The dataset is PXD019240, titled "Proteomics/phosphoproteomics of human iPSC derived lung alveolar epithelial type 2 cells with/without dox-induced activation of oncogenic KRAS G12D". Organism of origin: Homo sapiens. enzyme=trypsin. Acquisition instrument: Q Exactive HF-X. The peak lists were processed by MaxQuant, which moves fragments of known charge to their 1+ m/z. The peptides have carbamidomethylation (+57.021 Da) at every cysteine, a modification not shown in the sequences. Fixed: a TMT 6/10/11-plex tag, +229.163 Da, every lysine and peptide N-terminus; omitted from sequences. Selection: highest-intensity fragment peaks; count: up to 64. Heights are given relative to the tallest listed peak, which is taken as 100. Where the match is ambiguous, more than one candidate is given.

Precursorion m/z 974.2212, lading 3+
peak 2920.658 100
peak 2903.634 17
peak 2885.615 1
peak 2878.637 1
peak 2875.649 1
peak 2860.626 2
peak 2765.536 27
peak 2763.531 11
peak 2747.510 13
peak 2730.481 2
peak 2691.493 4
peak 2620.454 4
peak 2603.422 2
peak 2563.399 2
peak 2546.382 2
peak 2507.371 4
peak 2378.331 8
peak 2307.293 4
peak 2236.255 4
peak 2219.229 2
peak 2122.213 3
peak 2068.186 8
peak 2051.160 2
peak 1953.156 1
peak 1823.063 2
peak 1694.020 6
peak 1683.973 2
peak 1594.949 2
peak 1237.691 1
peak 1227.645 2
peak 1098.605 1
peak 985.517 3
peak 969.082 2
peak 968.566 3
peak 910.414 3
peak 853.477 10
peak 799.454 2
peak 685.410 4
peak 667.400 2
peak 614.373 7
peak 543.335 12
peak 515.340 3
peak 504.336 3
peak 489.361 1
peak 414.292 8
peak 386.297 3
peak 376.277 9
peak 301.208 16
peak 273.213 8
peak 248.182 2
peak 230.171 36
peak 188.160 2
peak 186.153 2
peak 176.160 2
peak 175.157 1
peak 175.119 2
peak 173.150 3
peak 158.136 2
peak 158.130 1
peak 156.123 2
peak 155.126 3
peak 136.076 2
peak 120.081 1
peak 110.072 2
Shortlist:
- ALEAANGELEVKIRDWYQK [0.99]
Mods: only the fixed ones; Elemental formula: C124[13C]12H217N30[15N]3O37; Precursor error: -0.3 ppm; Explained intensity: 71%; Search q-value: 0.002; Observed mass: 2919.642 Da
Peak identities:
peak 2920.658 100 [precursor]
peak 2903.634 17 [?]
peak 2885.615 1 [?]
peak 2878.637 1 [?]
peak 2875.649 1 [?]
peak 2860.626 2 [?]
peak 2765.536 27 [?]
peak 2763.531 11 [?]
peak 2747.510 13 [?]
peak 2730.481 2 [?]
peak 2691.493 4 [?]
peak 2620.454 4 [y18]
peak 2603.422 2 [y18-NH3]
peak 2563.399 2 [?]
peak 2546.382 2 [?]
peak 2507.371 4 [y17]
peak 2378.331 8 [y16]
peak 2307.293 4 [y15]
peak 2236.255 4 [y14]
peak 2219.229 2 [y14-NH3]
peak 2122.213 3 [y13]
peak 2068.186 8 [b15]
peak 2051.160 2 [b15-NH3]
peak 1953.156 1 [b14]
peak 1823.063 2 [y10]
peak 1694.020 6 [y9]
peak 1683.973 2 [b12]
peak 1594.949 2 [y8]
peak 1237.691 1 [y7]
peak 1227.645 2 [b10]
peak 1098.605 1 [b9]
peak 985.517 3 [b8]
peak 969.082 2 [?]
peak 968.566 3 [?]
peak 910.414 3 [?]
peak 853.477 10 [y4]
peak 799.454 2 [b6]
peak 685.410 4 [b5]
peak 667.400 2 [y3]
peak 614.373 7 [b4]
peak 543.335 12 [b3]
peak 515.340 3 [a3]
peak 504.336 3 [y2]
peak 489.361 1 [?]
peak 414.292 8 [b2]
peak 386.297 3 [a2]
peak 376.277 9 [y1]
peak 301.208 16 [b1]
peak 273.213 8 [a1]
peak 248.182 2 [?]
peak 230.171 36 [cleaved tag]
peak 188.160 2 [?]
peak 186.153 2 [?]
peak 176.160 2 [?]
peak 175.157 1 [?]
peak 175.119 2 [?]
peak 173.150 3 [?]
peak 158.136 2 [?]
peak 158.130 1 [?]
peak 156.123 2 [?]
peak 155.126 3 [?]
peak 136.076 2 [imm(Y)]
peak 120.081 1 [?]
peak 110.072 2 [?]